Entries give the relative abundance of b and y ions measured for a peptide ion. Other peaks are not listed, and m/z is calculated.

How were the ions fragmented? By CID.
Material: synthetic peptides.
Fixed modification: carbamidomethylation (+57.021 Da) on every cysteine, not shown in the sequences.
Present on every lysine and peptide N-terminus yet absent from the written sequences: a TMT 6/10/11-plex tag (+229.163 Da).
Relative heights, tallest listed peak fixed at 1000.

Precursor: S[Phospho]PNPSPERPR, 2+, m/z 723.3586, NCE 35
- 272.172 ... 20 = y(2)+
- 397.169 ... 40 = b(1)+
- 428.273 ... 70 = y(3)+
- 494.221 ... 10 = b(2)+
- 525.278 ... 50 = y(9)++
- 587.776 ... 40 = b(8)++
- 608.264 ... 140 = b(3)+
- 636.303 ... 30 = b(9)++
- 654.368 ... 110 = y(5)+
- 705.317 ... 1000 = b(4)+
- 741.400 ... 30 = y(6)+
- 792.349 ... 10 = b(5)+
- 838.453 ... 40 = y(7)+
- 1018.444 ... 40 = b(7)+
- 1049.549 ... 90 = y(9)+
- 1174.546 ... 40 = b(8)+
- 1271.598 ... 30 = b(9)+

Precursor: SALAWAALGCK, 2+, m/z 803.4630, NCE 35
- 317.202 ... 150 = b(1)+
- 376.276 ... 270 = y(1)+
- 388.239 ... 350 = b(2)+
- 389.228 ... 50 = y(5)++
- 501.323 ... 750 = b(3)+
- 517.786 ... 10 = y(7)++
- 536.306 ... 180 = y(2)+
- 572.361 ... 970 = b(4)+
- 593.328 ... 1000 = y(3)+
- 645.366 ... 10 = y(10)++
- 706.412 ... 540 = y(4)+
- 758.440 ... 770 = b(5)+
- 777.449 ... 820 = y(5)+
- 829.477 ... 630 = b(6)+
- 848.486 ... 880 = y(6)+
- 900.514 ... 640 = b(7)+
- 1013.598 ... 460 = b(8)+
- 1034.565 ... 870 = y(7)+
- 1070.620 ... 150 = b(9)+
- 1105.603 ... 580 = y(8)+
- 1218.687 ... 190 = y(9)+
- 1230.650 ... 80 = b(10)+
- 1289.724 ... 100 = y(10)+

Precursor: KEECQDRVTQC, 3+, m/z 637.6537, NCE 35
- 179.048 ... 13 = y(1)+
- 294.218 ... 113 = b(1)++
- 307.107 ... 25 = y(2)+
- 358.739 ... 300 = b(2)++
- 408.155 ... 13 = y(3)+
- 423.260 ... 450 = b(3)++
- 503.276 ... 150 = b(4)++
- 507.223 ... 38 = y(4)+
- 533.724 ... 13 = y(8)++
- 567.305 ... 213 = b(5)++
- 587.428 ... 75 = b(1)+
- 624.818 ... 1000 = b(6)++
- 662.766 ... 13 = y(10)++
- 663.324 ... 637 = y(5)+
- 702.869 ... 237 = b(7)++
- 716.471 ... 50 = b(2)+
- 752.403 ... 62 = b(8)++
- 778.351 ... 62 = y(6)+
- 802.927 ... 237 = b(9)++
- 845.513 ... 200 = b(3)+
- 866.956 ... 313 = b(10)++
- 906.410 ... 62 = y(7)+
- 1066.440 ... 188 = y(8)+
- 1195.483 ... 62 = y(9)+
- 1248.630 ... 38 = b(6)+
- 1324.526 ... 38 = y(10)+